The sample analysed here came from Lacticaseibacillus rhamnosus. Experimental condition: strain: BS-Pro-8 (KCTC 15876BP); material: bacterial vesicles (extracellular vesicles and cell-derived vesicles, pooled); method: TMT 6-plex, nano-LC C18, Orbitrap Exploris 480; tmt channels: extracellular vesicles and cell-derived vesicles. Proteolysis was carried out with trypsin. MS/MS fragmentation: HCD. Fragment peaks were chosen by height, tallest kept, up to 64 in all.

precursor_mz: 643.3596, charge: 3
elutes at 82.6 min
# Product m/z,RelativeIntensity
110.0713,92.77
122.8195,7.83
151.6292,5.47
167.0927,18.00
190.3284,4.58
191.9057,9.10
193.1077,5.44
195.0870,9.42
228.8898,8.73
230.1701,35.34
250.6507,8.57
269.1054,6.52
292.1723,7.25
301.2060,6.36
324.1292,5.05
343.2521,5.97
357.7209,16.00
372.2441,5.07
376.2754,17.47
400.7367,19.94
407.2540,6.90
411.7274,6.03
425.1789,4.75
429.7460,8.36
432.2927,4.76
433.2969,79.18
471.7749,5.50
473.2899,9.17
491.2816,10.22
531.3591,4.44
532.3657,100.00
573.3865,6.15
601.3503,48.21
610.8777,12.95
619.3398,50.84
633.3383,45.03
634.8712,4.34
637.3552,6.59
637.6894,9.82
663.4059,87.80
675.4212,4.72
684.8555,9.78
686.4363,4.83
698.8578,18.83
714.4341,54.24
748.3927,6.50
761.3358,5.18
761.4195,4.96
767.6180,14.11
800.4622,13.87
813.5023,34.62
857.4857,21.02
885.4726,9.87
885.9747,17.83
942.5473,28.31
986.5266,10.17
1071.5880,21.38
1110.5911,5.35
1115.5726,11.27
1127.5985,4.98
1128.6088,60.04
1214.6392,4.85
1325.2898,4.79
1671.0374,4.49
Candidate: (tmt)-AATQLVEEGHMVGK(tmt) [firm, 99%]
Modifications: a TMT 6/10/11-plex tag on the N-terminus and a TMT 6/10/11-plex tag on K14 | Formula: C78[13C]8H144N20[15N]2O25S | Calculated monoisotopic mass: 1927.0603 Da | Backbone bonds with an ion: 13 of 13 | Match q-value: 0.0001 | Order not fixed by the main ion series: none
Fragment ions: immonium H 110.0713; int. GH-CO 167.0927; int. GH 195.0870; tag ion 230.1701; int. HM 269.1054; b1 301.2060; int. EGH 324.1292; b2 372.2441; y1 376.2754; y5 2+ 400.7367; y2 433.2969; b3 473.2899; y3 532.3657; b4 601.3503; b10 2+ 633.3383; p-H2O 3+ 637.3552; p-NH3 3+ 637.6894; y4 663.4059; a5 686.4363; b11 2+ 698.8578; b5 714.4341; b12 2+ 748.3927; y5 800.4622; b6 813.5023; y6 857.4857; b7 942.5473; y7 986.5266; b8 1071.5880; b9-H2O 1110.5911; y8 1115.5726; b9 1128.6088; y9 1214.6392